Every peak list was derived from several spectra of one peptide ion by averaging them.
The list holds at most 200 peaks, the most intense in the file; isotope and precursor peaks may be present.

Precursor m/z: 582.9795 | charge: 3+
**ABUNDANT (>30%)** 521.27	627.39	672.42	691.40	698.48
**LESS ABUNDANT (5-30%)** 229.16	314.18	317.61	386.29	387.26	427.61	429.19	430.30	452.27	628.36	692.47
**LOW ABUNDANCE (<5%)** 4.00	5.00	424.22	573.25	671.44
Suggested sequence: VEQALMVTIAGIAAGM(ox)R
How sure: good
PTMs: oxidation on M16
Intensity explained: 52%
Bonds covered: 6 of 16
From protein: Phosphoenolpyruvate carboxylase (ppc, P00864)
Residues: 864-880
Species: Escherichia coli
Stretches of unproven order: V1-E2, Q3-M6, T8-A10, A13-R17
Peaks accounted for:
521.27,y5
317.61,y6++
691.40,y7
229.16,b2
672.42,b6
386.29,b7++
429.19,y9-H2O++
427.61,b8-H2O++
692.47,y7 isotope

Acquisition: Sampled organism(s): Escherichia coli. Fragmentation was carried out by HCD. The fragment scans are low resolution (about ±0.5 m/z).